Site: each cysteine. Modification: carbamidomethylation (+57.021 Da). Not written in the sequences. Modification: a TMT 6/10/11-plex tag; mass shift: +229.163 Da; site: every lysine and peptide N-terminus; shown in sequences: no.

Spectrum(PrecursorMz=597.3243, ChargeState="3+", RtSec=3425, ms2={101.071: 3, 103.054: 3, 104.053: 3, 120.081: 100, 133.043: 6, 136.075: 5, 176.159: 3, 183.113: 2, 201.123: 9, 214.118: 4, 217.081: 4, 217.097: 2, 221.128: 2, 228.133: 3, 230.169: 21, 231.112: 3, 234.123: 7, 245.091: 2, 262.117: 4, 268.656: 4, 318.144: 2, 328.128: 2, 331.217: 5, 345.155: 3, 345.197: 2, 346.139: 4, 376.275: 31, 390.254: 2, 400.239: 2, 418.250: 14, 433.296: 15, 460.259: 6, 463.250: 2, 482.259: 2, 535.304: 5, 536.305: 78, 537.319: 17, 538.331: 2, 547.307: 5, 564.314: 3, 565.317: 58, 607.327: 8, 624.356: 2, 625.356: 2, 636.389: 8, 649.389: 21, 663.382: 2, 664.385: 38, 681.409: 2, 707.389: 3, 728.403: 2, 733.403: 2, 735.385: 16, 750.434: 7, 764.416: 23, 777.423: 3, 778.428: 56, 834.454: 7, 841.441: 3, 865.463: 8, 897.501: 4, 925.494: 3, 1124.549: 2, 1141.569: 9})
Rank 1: TSFVNFTDICK
Confidence: secure
Formula: C75[13C]8H130N16[15N]2O23S
Calculated monoisotopic mass: 1788.9486 Da
Intensity explained: 80%
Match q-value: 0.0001
Order not fixed by the main ion series: none
What each peak is:
m/z 120.08: Imm-F
m/z 536.31: y2
m/z 565.32: b3
m/z 778.43: b5
m/z 664.39: b4
m/z 376.28: y1
m/z 764.42: y4
m/z 230.17: intact tag
m/z 649.39: y3
m/z 537.32: a3
m/z 418.25: b2
m/z 1141.57: b8
m/z 865.46: y5
m/z 636.39: a4
m/z 750.43: a5
m/z 234.12: internal-NF-28
m/z 133.04: Imm-C(cam)
m/z 331.22: b1
m/z 547.31: b3-18
m/z 214.12: internal-VN
m/z 268.66: y2^2
m/z 897.50: a6
m/z 262.12: internal-NF
m/z 217.08: internal-TD
m/z 925.49: b6
m/z 1124.55: b8-17
m/z 400.24: b2-18
m/z 390.25: a2

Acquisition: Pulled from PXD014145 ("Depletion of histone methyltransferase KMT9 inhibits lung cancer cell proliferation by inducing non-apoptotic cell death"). The sample is from Homo sapiens. Conditions of this sample: strain: A549; material: cells; time: 3 days after transfection; medium: DMEM with 10% fetal calf serum; mixed conditions: siControl and siKMT9alpha knock-down, 4 replicates each. The digest was prepared with trypsin. Fragmentation by HCD; spectra measured on Q Exactive.